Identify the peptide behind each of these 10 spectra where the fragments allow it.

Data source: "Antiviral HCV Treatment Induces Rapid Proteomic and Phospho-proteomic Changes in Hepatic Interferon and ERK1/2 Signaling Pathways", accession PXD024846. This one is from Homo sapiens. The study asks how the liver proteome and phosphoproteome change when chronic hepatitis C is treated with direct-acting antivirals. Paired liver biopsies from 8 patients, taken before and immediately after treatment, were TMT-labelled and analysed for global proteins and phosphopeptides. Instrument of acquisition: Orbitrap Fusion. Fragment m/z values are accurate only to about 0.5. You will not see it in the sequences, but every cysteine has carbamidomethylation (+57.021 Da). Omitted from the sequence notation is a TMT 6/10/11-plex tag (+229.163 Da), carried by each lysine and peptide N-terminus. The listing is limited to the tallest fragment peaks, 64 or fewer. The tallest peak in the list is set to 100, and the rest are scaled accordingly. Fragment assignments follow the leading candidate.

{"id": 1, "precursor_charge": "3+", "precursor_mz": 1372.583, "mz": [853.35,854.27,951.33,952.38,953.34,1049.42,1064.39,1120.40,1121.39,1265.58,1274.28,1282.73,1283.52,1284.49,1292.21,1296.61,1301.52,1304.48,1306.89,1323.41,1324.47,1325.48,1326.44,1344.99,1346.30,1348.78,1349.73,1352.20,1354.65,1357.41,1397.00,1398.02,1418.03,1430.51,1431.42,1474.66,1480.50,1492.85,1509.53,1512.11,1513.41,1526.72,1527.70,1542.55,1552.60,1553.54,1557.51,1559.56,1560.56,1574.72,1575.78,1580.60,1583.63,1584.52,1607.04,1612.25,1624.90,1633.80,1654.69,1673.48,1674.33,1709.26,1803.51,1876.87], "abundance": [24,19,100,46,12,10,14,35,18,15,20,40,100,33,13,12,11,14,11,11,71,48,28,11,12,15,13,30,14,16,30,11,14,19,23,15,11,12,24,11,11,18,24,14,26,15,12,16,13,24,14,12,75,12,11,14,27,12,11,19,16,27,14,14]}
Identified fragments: none made
Sequence: unassigned

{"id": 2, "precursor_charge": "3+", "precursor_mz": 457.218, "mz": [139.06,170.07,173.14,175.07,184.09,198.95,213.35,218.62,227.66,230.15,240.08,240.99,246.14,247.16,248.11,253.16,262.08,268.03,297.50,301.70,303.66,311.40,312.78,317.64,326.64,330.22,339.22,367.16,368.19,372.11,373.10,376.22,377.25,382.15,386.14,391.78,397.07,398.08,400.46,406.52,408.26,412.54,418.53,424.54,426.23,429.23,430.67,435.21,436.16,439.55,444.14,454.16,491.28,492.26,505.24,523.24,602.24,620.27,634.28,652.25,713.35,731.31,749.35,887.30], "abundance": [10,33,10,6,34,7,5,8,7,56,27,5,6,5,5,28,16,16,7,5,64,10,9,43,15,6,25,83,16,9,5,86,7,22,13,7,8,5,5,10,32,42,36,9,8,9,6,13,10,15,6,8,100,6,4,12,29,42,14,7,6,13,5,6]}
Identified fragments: y(1) (376.22); y(2) (491.28); y(2)++ (246.14); y(3) (620.27); y(4) (749.35); b(1) (367.16); b(1)++ (184.09); b(2) (454.16); b(2)++ (227.66); y(3)-H2O (602.24); b(3)-H3PO4 (523.24); b(3)-H3PO4++ (262.08); b(4)-H3PO4 (652.25); b(4)-H3PO4++ (326.64); a(1) (339.22); a(2) (426.23); precursor-H3PO4+++ (424.54); b(1) M+1 (368.19); y(1) M+1 (377.25); y(2) M+1 (492.26)
Sequence: HSS(ph)EEDK
ID confidence: leaning
Also possible: HS(ph)SEEDK - doubtful
Protein's organism: Homo sapiens

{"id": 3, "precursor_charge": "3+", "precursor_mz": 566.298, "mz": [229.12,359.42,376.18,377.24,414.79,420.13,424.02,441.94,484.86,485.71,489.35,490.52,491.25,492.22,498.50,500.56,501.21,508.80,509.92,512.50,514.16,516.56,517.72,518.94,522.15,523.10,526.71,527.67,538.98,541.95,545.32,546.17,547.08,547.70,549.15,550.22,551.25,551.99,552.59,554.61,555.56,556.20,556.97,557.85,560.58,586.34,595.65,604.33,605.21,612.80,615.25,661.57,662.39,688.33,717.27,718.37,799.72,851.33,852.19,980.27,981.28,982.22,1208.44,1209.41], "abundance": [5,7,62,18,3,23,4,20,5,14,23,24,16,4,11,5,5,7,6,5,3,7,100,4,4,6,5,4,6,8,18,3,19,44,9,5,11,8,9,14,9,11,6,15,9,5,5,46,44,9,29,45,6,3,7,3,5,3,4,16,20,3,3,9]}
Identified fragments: y(1) (376.18); y(2) (489.35); y(3) (604.33); y(4) (717.27); y(5)++ (424.02); b(5) (851.33); b(6) (980.27); b(6)++ (490.52); b(7)++ (547.70); b(8) (1208.44); b(9)++ (661.57); y(3)-H2O (586.34); b(6)-H3PO4++ (441.94); b(7)-H3PO4++ (498.50); b(8)-H3PO4++ (556.20); b(9)-H3PO4++ (612.80); precursor-H2O+++ (560.58); y(4) M+1 (718.37)
Sequence: DIS(ph)PEEIDLK
ID confidence: confident
Protein's organism: Homo sapiens | Order not fixed by the main ion series: D1-E5

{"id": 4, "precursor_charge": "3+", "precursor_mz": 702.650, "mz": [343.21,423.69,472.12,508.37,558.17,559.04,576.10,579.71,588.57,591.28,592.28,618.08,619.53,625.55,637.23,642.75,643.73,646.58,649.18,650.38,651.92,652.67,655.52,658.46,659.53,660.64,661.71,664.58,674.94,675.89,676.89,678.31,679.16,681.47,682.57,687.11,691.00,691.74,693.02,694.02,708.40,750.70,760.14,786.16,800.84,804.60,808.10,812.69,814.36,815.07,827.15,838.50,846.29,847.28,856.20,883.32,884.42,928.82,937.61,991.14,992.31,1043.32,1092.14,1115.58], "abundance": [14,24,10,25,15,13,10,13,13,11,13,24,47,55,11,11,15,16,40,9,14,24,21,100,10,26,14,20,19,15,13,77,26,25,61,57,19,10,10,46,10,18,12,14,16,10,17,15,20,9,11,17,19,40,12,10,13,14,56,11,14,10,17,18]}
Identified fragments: none made
Sequence: no reliable match

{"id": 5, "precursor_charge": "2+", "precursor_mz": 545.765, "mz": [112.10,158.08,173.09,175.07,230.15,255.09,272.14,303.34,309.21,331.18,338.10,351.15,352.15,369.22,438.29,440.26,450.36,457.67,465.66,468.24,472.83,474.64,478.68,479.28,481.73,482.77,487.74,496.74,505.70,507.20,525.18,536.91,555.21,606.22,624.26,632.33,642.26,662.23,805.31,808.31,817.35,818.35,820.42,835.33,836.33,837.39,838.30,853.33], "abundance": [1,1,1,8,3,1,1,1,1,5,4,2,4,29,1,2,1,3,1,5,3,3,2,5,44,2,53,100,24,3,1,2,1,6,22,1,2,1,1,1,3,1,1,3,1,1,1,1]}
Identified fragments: y(1) (175.07); y(3) (369.22); b(1) (331.18); b(2) (468.24); y(3)-H2O (351.15); y(3)-NH3 (352.15); y(4)-H3PO4 (438.29); y(5)-NH3 (606.22); b(4)-H3PO4 (624.26); precursor-H3PO4++ (496.74); precursor-H2O++ (536.91)
Sequence: THSS(ph)PPR
ID confidence: confident
Protein's organism: Homo sapiens | Order not fixed by the main ion series: S3-S4

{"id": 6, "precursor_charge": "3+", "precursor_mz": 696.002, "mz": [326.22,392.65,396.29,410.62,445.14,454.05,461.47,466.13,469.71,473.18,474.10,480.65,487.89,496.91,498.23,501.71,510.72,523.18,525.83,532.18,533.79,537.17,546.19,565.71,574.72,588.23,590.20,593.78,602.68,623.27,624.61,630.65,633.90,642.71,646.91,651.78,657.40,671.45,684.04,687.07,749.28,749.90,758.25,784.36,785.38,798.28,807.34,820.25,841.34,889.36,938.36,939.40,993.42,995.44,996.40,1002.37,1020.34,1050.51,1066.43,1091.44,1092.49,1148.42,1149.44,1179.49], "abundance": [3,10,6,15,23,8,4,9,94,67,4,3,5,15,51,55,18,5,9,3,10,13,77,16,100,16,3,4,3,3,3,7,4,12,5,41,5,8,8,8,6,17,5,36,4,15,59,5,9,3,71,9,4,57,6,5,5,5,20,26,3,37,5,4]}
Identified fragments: y(4) (473.18); y(5) (588.23); y(7) (784.36); y(7)++ (392.65); y(8) (841.34); y(9) (938.36); y(9)++ (469.71); y(10) (995.44); y(10)++ (498.23); y(11) (1066.43); y(11)++ (533.79); y(12) (1179.49); y(12)++ (590.20); y(13)++ (633.90); b(4) (749.28); b(5) (820.25); b(5)++ (410.62); b(7) (1020.34); b(7)++ (510.72); b(8) (1091.44); b(8)++ (546.19); b(9) (1148.42); b(9)++ (574.72); b(10)++ (623.27); b(11)++ (651.78); b(13)++ (749.90); b(14)++ (807.34); b(3)-H3PO4 (523.18); b(4)-H3PO4++ (326.22); b(6)-H2O (889.36); b(7)-H2O (1002.37); b(8)-H3PO4 (993.42); b(9)-H3PO4 (1050.51); b(9)-H3PO4++ (525.83); b(9)-H2O++ (565.71); b(11)-H3PO4++ (602.68); b(11)-H2O++ (642.71); b(14)-H3PO4++ (758.25); b(14)-H2O++ (798.28); y(4) M+1 (474.10); y(7) M+1 (785.38); y(9) M+1 (939.40); y(10) M+1 (996.40); b(8) M+1 (1092.49); b(9) M+1 (1149.44)
Sequence: SHS(ph)QASLAGPGPVDPSNR
ID confidence: leaning
Also possible: S(ph)HSQASLAGPGPVDPSNR - doubtful
Protein's organism: Homo sapiens

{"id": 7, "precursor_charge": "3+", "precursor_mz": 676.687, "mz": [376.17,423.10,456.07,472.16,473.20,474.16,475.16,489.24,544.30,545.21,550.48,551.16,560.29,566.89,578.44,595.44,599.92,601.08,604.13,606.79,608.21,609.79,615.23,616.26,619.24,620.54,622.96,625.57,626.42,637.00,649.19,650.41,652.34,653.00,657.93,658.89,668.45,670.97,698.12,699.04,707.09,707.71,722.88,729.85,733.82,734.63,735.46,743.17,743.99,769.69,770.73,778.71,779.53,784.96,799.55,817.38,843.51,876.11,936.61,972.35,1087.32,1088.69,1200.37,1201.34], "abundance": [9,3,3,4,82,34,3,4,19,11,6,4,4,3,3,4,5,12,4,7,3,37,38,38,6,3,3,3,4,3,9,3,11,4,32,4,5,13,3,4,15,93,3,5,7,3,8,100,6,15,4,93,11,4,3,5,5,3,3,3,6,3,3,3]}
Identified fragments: y(1) (376.17); y(2) (473.20); y(3) (544.30); y(4) (615.23); y(9)++ (578.44); b(6) (972.35); b(7) (1087.32); b(8) (1200.37); b(8)++ (601.08); b(9)++ (657.93); b(10)++ (707.71); b(11)++ (743.17); b(12)++ (778.71); b(9)-H2O++ or b(9)-NH3++ (649.19); b(12)-H2O++ or b(12)-NH3++ (769.69); precursor-H2O+++ (670.97); y(2) M+1 (474.16)
Sequence: ISM(ox)S(ph)EVDLNVAAPK
ID confidence: leaning
Also possible: IS(ph)M(ox)SEVDLNVAAPK - doubtful
Protein's organism: Homo sapiens

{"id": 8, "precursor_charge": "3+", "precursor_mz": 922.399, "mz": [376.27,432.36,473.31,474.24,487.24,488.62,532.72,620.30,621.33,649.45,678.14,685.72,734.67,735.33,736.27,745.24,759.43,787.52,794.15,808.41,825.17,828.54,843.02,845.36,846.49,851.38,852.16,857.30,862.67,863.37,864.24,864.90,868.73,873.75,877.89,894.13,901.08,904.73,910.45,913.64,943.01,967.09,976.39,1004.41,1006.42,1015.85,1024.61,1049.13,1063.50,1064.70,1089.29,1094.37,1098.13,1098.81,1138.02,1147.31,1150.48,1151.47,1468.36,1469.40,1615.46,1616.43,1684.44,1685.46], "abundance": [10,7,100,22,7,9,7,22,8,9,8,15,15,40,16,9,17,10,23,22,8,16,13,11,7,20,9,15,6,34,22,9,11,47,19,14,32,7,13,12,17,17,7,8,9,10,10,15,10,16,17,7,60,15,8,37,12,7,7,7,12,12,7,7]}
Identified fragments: y(1) (376.27); y(2) (473.31); y(3) (620.30); y(4) (735.33); y(5) (863.37); y(5)++ (432.36); y(6) (976.39); y(8) (1150.48); y(9)++ (649.45); y(11)++ (787.52); b(3) (487.24); b(10) (1468.36); b(10)++ (734.67); b(11) (1615.46); b(11)++ (808.41); b(15)++ (1015.85); b(17)++ (1147.31); y(5)-H2O (845.36); b(8)-H3PO4 (1094.37); b(10)-H3PO4++ (685.72); b(11)-H3PO4++ (759.43); b(12)-H2O (1684.44); b(14)-H2O++ (943.01); b(15)-H3PO4++ (967.09); b(16)-H3PO4++ (1024.61); b(17)-H3PO4++ (1098.13); b(17)-H2O++ (1138.02); y(12)-H2O++ or b(12)-H2O++ (843.02); y(7) or b(7) (1063.50); y(2) M+1 (474.24); y(4) M+1 (736.27); y(5) M+1 (864.24); y(8) M+1 (1151.47); b(10) M+1 (1469.40); b(11) M+1 (1616.43); b(12)-H2O M+1 (1685.46)
Sequence: SVAS(ph)NQS(ph)EM(ox)EFSSLQDM(ox)PK
ID confidence: fairly confident
Also possible: S(ph)VASNQS(ph)EM(ox)EFSSLQDM(ox)PK - doubtful
Protein's organism: Homo sapiens | Order not fixed by the main ion series: S1-A3, S4-E8, M9-E10

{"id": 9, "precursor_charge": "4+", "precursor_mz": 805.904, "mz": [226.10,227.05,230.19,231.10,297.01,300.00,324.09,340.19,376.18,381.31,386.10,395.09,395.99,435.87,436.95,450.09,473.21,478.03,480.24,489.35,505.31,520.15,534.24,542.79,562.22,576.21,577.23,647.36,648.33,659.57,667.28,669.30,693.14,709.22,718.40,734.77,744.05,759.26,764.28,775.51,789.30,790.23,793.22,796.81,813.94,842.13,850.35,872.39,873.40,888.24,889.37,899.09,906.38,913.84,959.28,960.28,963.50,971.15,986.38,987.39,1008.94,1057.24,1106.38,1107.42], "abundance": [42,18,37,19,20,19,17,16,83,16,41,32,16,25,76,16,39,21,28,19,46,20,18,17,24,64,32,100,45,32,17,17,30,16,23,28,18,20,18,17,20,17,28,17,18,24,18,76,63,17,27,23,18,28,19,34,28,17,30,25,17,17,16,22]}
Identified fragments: none made
Sequence: unknown

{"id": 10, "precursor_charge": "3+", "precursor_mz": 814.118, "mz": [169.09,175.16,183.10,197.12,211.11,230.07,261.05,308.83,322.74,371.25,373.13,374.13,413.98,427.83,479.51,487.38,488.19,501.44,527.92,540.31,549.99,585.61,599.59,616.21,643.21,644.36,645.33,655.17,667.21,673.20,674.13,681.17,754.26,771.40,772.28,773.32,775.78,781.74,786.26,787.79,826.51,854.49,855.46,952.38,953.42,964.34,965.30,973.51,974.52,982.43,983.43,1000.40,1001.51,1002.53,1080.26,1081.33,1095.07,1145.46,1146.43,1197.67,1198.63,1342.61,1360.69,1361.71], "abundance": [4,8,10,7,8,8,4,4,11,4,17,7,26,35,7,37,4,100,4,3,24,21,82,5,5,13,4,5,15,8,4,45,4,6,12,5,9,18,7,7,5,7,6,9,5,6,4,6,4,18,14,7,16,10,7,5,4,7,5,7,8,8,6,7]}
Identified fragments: y(1) (175.16); y(3) (373.13); y(12) (1342.61); b(2) (644.36); b(2)++ (322.74); b(3)++ (371.25); b(4) (854.49); b(4)++ (427.83); b(5) (1001.51); b(5)++ (501.44); b(6)++ (549.99); b(7) (1197.67); b(7)++ (599.59); b(8) (1360.69); b(8)++ (681.17); y(6)-H3PO4 (616.21); y(7)-H3PO4 (673.20); y(7)-NH3 (754.26); y(8)-H3PO4 (772.28); y(10)-H3PO4 (982.43); y(11)-H3PO4 (1145.46); precursor-H3PO4+++ (781.74); b(2) M+1 (645.33); y(7)-H3PO4 M+1 (674.13); y(8)-H3PO4 M+1 (773.32); b(5) M+1 (1002.53); y(11)-H3PO4 M+1 (1146.43)
Sequence: GKPIFPVYPLVGSSS(ph)PTR
ID confidence: fairly confident
Also possible: GKPIFPVYPLVGSS(ph)SPTR - doubtful
Protein's organism: Homo sapiens | Order not fixed by the main ion series: G1-K2, P9-S15, P16-T17